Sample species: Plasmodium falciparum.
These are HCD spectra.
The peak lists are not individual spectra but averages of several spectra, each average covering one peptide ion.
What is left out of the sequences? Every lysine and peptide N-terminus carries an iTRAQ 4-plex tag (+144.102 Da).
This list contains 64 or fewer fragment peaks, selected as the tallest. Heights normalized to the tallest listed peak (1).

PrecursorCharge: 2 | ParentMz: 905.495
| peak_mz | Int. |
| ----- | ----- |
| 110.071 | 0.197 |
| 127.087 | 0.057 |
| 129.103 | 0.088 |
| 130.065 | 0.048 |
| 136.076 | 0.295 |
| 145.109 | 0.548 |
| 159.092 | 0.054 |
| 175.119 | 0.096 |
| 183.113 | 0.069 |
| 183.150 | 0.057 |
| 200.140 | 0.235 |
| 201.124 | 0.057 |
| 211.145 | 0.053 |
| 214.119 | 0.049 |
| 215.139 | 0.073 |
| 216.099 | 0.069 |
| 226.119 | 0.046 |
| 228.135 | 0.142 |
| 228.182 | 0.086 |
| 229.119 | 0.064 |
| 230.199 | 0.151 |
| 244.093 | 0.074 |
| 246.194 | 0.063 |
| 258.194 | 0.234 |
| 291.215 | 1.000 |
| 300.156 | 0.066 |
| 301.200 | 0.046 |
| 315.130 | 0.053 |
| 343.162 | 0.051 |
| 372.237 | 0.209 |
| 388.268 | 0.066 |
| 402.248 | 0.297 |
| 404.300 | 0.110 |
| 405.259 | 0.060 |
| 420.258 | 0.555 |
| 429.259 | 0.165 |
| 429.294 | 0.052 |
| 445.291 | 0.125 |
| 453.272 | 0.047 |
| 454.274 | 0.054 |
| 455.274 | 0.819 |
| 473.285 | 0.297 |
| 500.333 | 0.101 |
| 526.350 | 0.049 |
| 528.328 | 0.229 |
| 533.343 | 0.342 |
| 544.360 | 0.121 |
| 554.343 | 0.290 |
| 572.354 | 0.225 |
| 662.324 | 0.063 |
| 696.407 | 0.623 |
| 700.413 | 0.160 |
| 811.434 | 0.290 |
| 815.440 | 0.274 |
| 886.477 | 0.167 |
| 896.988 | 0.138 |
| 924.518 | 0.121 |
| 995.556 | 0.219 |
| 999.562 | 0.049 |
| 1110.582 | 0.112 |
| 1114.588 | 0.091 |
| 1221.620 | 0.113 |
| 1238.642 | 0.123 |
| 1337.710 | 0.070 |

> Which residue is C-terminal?
Lysine, written K.

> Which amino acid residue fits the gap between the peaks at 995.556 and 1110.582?
Spacing 115.026 -> aspartate (D), residue mass 115.027.

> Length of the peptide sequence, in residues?
13 residues in total.

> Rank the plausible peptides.
INTVQDAIDYIEK
Estimated confidence: firm

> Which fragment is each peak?
ion	m/z
immonium Y	136.076
whole tag	145.109
int TV-H2O	183.113
int VQ-CO	200.140
int TV	201.124
int NT	216.099
int VQ	228.135
int ID	229.119
a1	230.199
int QD	244.093
b1	258.194
y1	291.215
int DAI	300.156
int QDA	315.130
int VQD	343.162
b2	372.237
y2-H2O	402.248
y2	420.258
a3	445.291
b3-H2O	455.274
b3	473.285
y3	533.343
a4	544.360
b4-H2O	554.343
b4	572.354
y4	696.407
b5	700.413
y5	811.434
b6	815.440
b7	886.477
precursor-NH3++	896.988
y6	924.518
y7	995.556
b8	999.562
y8	1110.582
b9	1114.588
y9-NH3	1221.620
y9	1238.642
y10	1337.710

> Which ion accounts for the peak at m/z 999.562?
m/z: 999.562 | Ion: b8 | Description: the first 8 residues (INTVQDAI), charge 1+

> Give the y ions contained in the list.
y1, y2, y3, y4, y5, y6, y7, y8, y9 and y10.

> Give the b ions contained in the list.
b1, b2, b3, b4, b5, b6, b7, b8 and b9.